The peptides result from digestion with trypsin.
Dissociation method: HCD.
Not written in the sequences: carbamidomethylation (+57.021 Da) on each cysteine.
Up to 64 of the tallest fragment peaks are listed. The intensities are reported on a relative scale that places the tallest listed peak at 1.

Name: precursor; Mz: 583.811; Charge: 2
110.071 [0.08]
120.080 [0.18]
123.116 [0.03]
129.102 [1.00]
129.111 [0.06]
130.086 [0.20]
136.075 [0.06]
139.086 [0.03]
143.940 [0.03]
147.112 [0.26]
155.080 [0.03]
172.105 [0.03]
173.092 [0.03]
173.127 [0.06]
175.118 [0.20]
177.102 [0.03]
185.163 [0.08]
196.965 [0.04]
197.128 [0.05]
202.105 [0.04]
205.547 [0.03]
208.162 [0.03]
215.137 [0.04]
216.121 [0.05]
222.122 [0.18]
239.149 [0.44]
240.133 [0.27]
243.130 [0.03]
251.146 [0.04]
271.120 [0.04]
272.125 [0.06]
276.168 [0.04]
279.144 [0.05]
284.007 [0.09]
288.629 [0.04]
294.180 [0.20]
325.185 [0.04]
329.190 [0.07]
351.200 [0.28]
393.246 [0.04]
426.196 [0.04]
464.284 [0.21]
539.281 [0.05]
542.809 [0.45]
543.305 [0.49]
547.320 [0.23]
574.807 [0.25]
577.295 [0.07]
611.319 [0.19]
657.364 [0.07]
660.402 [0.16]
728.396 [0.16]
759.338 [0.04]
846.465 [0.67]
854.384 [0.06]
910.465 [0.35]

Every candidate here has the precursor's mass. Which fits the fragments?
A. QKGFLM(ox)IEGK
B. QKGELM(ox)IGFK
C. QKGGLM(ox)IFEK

Answer B: QKGELM(ox)IGFK.

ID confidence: 0.99
Annotation: {"120.080": "immonium F", "129.102": "y1-H2O", "130.086": "y1-NH3", "147.112": "y1", "239.149": "b2-H2O", "240.133": "b2-NH3", "276.168": "y2-H2O", "294.180": "y2", "351.200": "y3", "426.196": "b4-NH3", "464.284": "y4", "539.281": "b5-NH3", "547.320": "y5-CH4SO", "574.807": "precursor-H2O²⁺", "611.319": "y5", "660.402": "y6-CH4SO", "846.465": "y8-CH4SO", "910.465": "y8"}